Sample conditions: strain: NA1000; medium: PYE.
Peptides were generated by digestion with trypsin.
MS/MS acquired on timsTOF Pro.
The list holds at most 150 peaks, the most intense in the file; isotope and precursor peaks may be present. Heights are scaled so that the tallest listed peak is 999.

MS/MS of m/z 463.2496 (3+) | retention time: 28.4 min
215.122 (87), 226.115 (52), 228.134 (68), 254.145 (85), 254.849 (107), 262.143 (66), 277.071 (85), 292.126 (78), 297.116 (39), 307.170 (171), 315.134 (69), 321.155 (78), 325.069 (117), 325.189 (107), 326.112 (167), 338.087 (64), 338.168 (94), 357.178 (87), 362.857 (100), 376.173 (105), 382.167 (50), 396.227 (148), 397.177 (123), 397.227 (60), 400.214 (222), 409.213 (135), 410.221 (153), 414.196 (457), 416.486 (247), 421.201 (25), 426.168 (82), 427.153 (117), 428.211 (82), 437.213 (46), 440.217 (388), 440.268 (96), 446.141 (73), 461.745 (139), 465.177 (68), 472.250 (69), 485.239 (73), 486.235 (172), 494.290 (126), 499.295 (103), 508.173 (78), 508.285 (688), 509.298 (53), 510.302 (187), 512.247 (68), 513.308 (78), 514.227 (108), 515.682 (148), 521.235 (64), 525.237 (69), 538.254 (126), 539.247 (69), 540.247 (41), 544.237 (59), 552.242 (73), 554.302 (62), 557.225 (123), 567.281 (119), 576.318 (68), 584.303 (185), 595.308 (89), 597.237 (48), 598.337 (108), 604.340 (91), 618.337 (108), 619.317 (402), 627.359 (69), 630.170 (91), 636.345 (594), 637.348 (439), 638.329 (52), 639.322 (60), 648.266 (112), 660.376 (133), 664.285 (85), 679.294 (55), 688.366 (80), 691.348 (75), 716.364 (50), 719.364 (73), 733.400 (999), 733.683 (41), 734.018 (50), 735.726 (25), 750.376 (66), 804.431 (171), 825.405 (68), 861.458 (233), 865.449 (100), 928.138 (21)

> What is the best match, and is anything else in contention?
VEANIGAPQVAYR, firm

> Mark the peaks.
* 321.155 = y2-NH3
* 397.177 = b4-NH3
* 409.213 = y3
* 414.196 = b4
* 428.211 = internal EANI
* 508.285 = y4
* 567.281 = b6-NH3
* 584.303 = b6
* 619.317 = y5-NH3
* 636.345 = y5
* 637.348 = y5 isotope
* 716.364 = y6-NH3
* 733.400 = y6
* 804.431 = y7
* 861.458 = y8

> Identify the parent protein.
Elongation factor G (fusA, B8H414), residues 472 to 484.

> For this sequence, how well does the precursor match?
m/z calculated: 463.2491. Resulting error: +1.0 ppm.

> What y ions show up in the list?
y3, y4, y5, y6, y7 and y8.